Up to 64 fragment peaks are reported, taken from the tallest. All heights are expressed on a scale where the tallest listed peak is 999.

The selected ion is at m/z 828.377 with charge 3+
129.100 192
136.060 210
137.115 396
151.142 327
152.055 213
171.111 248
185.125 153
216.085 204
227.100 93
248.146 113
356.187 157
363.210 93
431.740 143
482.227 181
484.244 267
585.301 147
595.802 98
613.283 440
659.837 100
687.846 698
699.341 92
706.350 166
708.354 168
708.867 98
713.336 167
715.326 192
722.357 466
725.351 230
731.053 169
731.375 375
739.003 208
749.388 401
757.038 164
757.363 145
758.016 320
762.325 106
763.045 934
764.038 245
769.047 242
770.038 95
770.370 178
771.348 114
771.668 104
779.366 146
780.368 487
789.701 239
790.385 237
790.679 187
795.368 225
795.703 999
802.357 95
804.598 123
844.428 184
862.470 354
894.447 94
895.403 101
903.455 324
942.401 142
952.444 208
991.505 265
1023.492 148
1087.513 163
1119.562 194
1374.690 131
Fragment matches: 185.13 is y1 +R[Label:13C(6)15N(4)] | 484.24 is y4 +QGN | 613.28 is y5 +E | 749.39 is y6 +K[Label:13C(6)15N(2)] | 862.47 is y7 +L | 431.74 is y7++ | 991.51 is y8 +E | 1119.56 is y9 +Q | 595.80 is y10++ +A | 1374.69 is y12 +PS | 687.85 is y12++ | 771.35 is y13++ +S[Phospho] | 952.44 is y16++ +PEK[Label:13C(6)15N(2)] | 771.67 is y21+++ | 790.68 is y22+++ +G | 171.11 is b2 +LG | 356.19 is b5 +AGG | 942.40 is b10 | 731.38 is y6-H2O | 722.36 is y13-H3PO4++ | 895.40 is y15-NH3++ | 903.46 is y16-H3PO4++ | 482.23 is b7-H3PO4 | 844.43 is b10-H3PO4 | 762.33 is b16-H3PO4++ | 795.70 is parent-H3PO4+++ | 227.10 is PE internal | 363.21 is PEK[Label:13C(6)15N(2)] internal
Candidates: {"LGAGGGS[Phospho]PEK[Label:13C(6)15N(2)]S[Phospho]PSAQELK[Label:13C(6)15N(2)]EQGNR[Label:13C(6)15N(4)]": 0.99}
PTMs: phosphorylation on S7, a heavy SILAC label on K10, phosphorylation on S11, a heavy SILAC label on K18 and a heavy SILAC label on R23 | Cleavages seen: 14 of 22 | From protein: E3 ubiquitin-protein ligase CHIP (STUB1, Q9UNE7) | Residues: 13-35 | Organism: Homo sapiens | Neutral mass: 2482.109 Da

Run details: Source species: Homo sapiens. Source instrument: Orbitrap Fusion.